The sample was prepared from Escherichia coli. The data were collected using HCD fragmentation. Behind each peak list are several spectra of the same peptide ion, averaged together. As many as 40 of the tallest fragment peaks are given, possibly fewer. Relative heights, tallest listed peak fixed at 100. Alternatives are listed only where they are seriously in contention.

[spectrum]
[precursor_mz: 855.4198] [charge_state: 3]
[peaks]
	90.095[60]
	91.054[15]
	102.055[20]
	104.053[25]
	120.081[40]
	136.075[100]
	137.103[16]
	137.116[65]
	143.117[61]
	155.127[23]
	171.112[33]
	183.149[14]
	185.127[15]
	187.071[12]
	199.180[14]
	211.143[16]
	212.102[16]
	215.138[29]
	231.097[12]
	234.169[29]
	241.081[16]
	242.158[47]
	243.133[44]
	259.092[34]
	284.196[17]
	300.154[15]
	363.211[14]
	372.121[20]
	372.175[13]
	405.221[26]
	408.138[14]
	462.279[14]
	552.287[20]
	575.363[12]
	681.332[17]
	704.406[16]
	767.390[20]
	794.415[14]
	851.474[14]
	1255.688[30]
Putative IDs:
  GLIEEMASAYEDPK[Label:13C(6)15N(2)]EVIEFYSK[Label:13C(6)15N(2)]	0.90
Chemical formula: C103[13C]12H174N20[15N]4O39S
From protein: Trigger factor (tig, P0A850)
Taxon: Escherichia coli
Stretches of unproven order: G1-L2, E4-D12, P13-V16
Ion assignments:
ion	m/z
imm E	102.06
imm M	104.05
imm F	120.08
imm Y	136.08
y1-H2O	137.12
a2	143.12
y1	155.13
b2	171.11
internal IE-CO	215.14
internal EE-CO	231.10
internal PK[Label:13C(6)15N(2)]	234.17
internal EE-H2O	241.08
y2	242.16
internal IE	243.13
internal EE	259.09
b3	284.20
internal PK[Label:13C(6)15N(2)]E	363.21
internal IEE	372.18
y3	405.22
internal YED	408.14
internal PK[Label:13C(6)15N(2)]EV	462.28
y4	552.29
internal PK[Label:13C(6)15N(2)]EVI	575.36
y5	681.33
internal PK[Label:13C(6)15N(2)]EVIE	704.41
y6	794.42
y10	1255.69